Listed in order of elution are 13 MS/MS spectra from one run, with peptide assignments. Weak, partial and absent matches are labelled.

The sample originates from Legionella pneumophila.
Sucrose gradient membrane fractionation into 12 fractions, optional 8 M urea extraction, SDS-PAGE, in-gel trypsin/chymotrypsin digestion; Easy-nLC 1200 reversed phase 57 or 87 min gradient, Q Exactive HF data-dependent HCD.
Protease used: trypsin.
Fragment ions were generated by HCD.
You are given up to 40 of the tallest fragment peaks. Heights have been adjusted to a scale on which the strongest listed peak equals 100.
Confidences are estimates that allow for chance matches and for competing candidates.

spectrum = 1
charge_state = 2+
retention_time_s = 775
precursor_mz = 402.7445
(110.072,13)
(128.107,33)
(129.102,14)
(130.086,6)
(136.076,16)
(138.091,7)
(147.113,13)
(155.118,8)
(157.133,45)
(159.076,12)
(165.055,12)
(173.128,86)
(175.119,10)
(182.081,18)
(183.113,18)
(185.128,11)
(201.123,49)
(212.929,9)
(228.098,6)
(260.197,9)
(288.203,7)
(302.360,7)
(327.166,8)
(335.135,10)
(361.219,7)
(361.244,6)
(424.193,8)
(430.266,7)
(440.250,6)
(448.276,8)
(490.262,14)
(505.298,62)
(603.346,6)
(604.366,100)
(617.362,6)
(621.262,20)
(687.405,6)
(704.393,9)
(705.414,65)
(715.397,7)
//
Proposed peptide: VTVGSTIK (0.99)
Modified residues: none
Bonds covered: 7 of 7
Precursor neutral mass: 803.474 Da
Order taken from the database: none
What each peak is:
- y(1), 147.113
- y(2), 260.197
- y(3), 361.244
- y(4), 448.276
- y(5), 505.298
- y(6), 604.366
- y(7), 705.414
- b(2), 201.123
- y(1)-H2O, 129.102
- y(1)-NH3, 130.086
- y(4)-H2O, 430.266
- y(7)-H2O, 687.405
- b(2)-H2O, 183.113
- a(2), 173.128

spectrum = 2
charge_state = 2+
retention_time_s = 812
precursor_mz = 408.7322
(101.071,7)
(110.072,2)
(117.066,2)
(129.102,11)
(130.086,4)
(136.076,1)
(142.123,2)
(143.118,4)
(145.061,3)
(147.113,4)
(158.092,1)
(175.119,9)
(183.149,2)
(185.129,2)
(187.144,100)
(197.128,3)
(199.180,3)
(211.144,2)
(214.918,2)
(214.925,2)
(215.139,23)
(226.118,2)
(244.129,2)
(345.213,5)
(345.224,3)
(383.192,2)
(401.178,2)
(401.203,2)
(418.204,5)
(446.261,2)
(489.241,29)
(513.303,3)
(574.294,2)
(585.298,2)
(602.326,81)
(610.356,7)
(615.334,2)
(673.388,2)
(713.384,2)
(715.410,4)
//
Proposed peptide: TLEQGLR (0.30); alternatively TLLEGQR (0.25)
Precursor neutral mass: 815.450 Da
What each peak is (best match):
- y(1), 175.119
- y(3), 345.224
- y(5), 602.326
- y(6), 715.410
- b(2), 215.139
- y(1)-NH3, 158.092
- y(5)-NH3, 585.298
- b(2)-H2O, 197.128
- a(2), 187.144
- imm(Q), 101.071

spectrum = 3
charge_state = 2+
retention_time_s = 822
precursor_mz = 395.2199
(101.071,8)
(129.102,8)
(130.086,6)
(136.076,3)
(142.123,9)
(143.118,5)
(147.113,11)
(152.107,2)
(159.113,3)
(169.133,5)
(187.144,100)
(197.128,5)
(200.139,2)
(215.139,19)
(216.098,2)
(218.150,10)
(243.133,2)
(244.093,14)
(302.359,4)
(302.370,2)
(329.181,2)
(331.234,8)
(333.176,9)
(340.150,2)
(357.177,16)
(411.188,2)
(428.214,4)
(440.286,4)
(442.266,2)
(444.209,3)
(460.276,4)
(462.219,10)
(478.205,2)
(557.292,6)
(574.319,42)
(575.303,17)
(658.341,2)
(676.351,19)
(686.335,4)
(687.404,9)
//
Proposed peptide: LTIEGEK (0.95)
Modified residues: none
Bonds covered: 5 of 6
Precursor neutral mass: 788.425 Da
Order taken from the database: G5-E6
What each peak is:
- y(1), 147.113
- y(3), 333.176
- y(4), 462.219
- y(5), 575.303
- y(6), 676.351
- b(2), 215.139
- y(1)-H2O, 129.102
- y(1)-NH3, 130.086
- y(4)-H2O, 444.209
- y(5)-H2O, 557.292
- y(6)-H2O, 658.341
- b(2)-H2O, 197.128
- a(2), 187.144
- IE internal, 243.133

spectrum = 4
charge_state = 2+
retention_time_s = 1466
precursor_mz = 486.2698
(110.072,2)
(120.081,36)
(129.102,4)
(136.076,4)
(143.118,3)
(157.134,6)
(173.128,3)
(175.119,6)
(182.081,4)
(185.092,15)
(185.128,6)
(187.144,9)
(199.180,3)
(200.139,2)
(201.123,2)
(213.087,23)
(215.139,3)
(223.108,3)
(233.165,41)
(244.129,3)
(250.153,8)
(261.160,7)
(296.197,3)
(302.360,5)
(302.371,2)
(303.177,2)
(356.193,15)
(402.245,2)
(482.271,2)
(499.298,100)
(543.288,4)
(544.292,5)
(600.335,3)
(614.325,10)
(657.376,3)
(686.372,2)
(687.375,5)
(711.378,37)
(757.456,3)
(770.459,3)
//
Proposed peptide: LFPDPVQR (0.95)
Modified residues: none
Bonds covered: 6 of 7
Precursor neutral mass: 970.525 Da
Order taken from the database: L1-F2
What each peak is:
- y(1), 175.119
- y(2), 303.177
- y(3), 402.245
- y(4), 499.298
- y(4)(2+), 250.153
- y(5), 614.325
- y(6), 711.378
- y(6)(2+), 356.193
- b(2), 261.160
- y(4)-NH3, 482.271
- a(2), 233.165
- PD-CO internal, 185.092
- PD internal, 213.087
- imm(F), 120.081

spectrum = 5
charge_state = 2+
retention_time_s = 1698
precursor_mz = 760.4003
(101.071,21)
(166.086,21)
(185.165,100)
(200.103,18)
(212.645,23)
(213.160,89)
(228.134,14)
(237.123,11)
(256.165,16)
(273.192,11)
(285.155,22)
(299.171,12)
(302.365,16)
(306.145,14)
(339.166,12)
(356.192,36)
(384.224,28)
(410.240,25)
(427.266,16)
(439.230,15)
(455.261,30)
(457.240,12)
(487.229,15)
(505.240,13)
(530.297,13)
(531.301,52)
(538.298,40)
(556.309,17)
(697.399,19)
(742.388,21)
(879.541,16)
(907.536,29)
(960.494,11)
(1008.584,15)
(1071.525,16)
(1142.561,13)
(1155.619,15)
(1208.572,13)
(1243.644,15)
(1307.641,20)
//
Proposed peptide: no peptide assigned
Precursor neutral mass: 1518.786 Da

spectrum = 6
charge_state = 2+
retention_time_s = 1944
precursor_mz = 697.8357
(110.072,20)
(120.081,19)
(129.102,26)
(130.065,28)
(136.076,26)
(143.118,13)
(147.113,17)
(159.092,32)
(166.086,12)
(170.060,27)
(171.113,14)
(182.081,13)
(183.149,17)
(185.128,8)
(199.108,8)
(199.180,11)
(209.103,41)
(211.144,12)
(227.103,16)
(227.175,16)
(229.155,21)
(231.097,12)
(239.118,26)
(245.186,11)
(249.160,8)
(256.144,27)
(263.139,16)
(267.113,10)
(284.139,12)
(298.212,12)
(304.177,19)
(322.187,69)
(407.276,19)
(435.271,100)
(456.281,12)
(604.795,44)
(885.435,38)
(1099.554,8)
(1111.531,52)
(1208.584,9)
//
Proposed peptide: WPPEPSYDYIK (0.85)
Modified residues: none
Bonds covered: 4 of 10
Source protein: Signal peptidase I (lepB-1, Q5ZUD3)
Location: 123-133
Precursor neutral mass: 1393.657 Da
Order taken from the database: P3-E4, P5-I10
What each peak is:
- y(1), 147.113
- y(7), 885.435
- y(9), 1111.531
- y(10), 1208.584
- y(10)(2+), 604.795
- b(2), 284.139
- y(1)-H2O, 129.102
- a(2), 256.144
- imm(Y), 136.076
- imm(W), 159.092

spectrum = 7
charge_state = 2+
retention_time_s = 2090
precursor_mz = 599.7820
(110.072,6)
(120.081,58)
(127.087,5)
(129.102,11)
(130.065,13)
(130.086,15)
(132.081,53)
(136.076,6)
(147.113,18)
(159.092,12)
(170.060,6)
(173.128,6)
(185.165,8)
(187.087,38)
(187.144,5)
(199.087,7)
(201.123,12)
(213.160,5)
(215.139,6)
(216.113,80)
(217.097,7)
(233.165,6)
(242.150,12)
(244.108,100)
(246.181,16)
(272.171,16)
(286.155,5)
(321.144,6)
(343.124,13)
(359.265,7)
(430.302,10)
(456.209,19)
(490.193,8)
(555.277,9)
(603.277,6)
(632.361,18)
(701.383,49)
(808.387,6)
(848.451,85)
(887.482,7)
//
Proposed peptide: no peptide assigned
Precursor neutral mass: 1197.549 Da

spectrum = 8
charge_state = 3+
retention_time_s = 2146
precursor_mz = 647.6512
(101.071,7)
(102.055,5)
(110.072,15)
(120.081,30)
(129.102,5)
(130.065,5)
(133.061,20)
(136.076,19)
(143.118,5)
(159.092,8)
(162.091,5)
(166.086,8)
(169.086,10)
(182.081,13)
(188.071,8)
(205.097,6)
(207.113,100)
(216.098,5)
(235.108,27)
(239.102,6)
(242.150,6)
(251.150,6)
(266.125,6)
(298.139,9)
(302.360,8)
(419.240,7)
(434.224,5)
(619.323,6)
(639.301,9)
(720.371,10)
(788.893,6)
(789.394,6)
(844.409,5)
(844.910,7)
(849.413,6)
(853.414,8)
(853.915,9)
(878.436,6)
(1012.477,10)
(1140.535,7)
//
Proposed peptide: unidentified
Precursor neutral mass: 1939.932 Da

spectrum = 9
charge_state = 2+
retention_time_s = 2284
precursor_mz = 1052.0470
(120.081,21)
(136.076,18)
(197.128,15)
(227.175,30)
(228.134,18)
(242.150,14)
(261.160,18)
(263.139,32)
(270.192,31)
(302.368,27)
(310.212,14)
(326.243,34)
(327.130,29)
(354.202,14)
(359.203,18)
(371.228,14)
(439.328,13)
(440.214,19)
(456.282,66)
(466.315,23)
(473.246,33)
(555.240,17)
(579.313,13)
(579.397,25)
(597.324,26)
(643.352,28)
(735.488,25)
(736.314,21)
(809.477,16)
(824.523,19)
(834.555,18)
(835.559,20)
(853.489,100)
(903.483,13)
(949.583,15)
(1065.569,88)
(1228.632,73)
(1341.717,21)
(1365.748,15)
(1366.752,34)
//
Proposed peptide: IFTASNQIYPDPIGINPSR (0.90)
Modified residues: none
Bonds covered: 8 of 18
Source protein: Multifunctional virulence effector protein DrrA (drrA, Q29ST3)
Location: 140-158
Precursor neutral mass: 2102.079 Da
Order taken from the database: I1-F2, T3-Q7, P10-D11, P12-I13, G14-I15, P17-R19
What each peak is:
- y(3), 359.203
- y(4), 473.246
- y(6), 643.352
- y(8), 853.489
- y(10), 1065.569
- y(11), 1228.632
- y(12), 1341.717
- b(2), 261.160
- imm(F), 120.081
- imm(Y), 136.076

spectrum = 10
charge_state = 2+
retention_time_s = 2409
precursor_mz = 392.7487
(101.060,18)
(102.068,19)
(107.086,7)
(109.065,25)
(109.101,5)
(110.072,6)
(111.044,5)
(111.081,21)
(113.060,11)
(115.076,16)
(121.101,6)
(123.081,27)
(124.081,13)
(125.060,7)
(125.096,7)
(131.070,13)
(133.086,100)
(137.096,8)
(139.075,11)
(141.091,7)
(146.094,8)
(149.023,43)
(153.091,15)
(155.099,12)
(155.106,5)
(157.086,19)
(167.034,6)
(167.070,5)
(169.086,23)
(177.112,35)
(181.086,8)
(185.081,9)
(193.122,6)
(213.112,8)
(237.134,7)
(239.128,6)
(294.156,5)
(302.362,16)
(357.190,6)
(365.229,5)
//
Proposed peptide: no peptide assigned
Precursor neutral mass: 783.483 Da

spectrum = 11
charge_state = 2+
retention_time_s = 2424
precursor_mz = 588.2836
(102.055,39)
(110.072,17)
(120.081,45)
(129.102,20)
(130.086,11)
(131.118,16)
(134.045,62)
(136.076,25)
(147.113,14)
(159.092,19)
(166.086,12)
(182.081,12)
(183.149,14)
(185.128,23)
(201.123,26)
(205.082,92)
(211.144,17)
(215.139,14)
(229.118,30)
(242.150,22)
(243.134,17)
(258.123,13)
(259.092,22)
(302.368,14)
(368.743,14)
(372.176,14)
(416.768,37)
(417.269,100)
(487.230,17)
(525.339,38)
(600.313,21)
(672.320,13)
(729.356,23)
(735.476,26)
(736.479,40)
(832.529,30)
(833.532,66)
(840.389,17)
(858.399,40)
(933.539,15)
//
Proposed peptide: WAASALEEIAD (0.95)
Modified residues: none
Bonds covered: 7 of 10
Source protein: Type 4 apparatus protein DotN (dotN, Q5ZYB7)
Location: 204-214
Precursor neutral mass: 1174.553 Da
Order taken from the database: W1-A2, A3-A5
What each peak is:
- y(1), 134.045
- y(2), 205.082
- b(2), 258.123
- b(5), 487.230
- b(6), 600.313
- b(7), 729.356
- b(8), 858.399
- b(8)-H2O, 840.389
- LEE internal, 372.176
- imm(E), 102.055
- imm(W), 159.092

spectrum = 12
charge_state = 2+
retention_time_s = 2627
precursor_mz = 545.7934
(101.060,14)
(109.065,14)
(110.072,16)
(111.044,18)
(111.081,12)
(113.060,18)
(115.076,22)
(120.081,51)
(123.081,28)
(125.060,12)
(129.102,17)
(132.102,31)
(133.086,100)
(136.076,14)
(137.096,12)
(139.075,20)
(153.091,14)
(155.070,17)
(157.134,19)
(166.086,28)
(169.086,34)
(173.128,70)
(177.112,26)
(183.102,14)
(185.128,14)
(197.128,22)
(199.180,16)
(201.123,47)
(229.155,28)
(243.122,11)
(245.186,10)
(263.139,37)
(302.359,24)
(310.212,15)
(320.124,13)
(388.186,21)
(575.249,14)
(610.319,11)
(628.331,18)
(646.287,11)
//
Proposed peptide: not identified
Precursor neutral mass: 1089.572 Da

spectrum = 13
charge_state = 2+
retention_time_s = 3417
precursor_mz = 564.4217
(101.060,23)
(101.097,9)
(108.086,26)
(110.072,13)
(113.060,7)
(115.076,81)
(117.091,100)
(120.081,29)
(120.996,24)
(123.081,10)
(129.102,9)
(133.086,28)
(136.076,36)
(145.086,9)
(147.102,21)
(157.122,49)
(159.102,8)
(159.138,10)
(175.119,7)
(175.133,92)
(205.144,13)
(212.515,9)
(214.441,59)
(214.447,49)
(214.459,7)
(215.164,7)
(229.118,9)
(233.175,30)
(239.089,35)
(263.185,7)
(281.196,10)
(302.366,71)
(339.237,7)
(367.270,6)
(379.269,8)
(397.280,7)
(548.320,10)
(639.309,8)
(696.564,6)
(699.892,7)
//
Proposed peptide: unassigned
Precursor neutral mass: 1126.829 Da